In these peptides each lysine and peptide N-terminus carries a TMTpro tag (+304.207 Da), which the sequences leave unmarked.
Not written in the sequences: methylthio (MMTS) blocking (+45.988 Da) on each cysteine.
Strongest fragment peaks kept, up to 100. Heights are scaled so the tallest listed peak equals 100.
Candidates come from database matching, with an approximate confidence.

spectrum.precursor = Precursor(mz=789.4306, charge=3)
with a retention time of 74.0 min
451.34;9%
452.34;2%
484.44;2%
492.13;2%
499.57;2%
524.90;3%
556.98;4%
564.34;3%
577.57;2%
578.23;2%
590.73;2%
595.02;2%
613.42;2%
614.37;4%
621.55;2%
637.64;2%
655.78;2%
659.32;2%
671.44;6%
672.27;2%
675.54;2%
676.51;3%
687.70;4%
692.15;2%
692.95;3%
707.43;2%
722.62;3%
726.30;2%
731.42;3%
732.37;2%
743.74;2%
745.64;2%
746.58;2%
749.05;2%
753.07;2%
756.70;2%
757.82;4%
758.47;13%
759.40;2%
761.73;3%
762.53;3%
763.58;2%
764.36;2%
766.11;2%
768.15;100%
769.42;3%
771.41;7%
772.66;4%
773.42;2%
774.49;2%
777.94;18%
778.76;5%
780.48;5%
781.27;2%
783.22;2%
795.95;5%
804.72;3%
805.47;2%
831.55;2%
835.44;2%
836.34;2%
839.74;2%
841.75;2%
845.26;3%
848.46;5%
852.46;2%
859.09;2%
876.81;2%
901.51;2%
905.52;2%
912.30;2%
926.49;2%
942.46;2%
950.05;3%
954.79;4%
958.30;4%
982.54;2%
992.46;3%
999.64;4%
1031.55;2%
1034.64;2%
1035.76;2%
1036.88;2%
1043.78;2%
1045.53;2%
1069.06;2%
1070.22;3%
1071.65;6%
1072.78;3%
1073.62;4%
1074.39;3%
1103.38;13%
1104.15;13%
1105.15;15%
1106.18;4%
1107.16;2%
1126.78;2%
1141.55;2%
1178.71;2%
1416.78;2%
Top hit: M[Oxidation]KVELCSFSGYK
Estimated probability: 99%
Mods: oxidation on M1; Elemental formula: C87[13C]21H175N17[15N]6O28S3; Precursor mass error: +1.4 ppm; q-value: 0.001; Source protein: Large ribosomal subunit protein eL24 (RPL24, P83731); Order taken from the database: M1-C6
Peak identities:
451.34  y1
614.37  y2
671.44  y3
758.47  y4
992.46  y6
731.42  b7++
672.27  y3 isotope
759.40  y4 isotope

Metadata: Derived from Homo sapiens. Recorded for this sample: strain: neuroblastoma cell line expressing inducible ALK-BirA*; material: cells; extract: streptavidin pull-down of biotinylated proteins. Digestion was done with trypsin. Instrument: Orbitrap Fusion Lumos; fragmentation: CID. Low-resolution MS/MS; allow 0.5 m/z on fragment masses.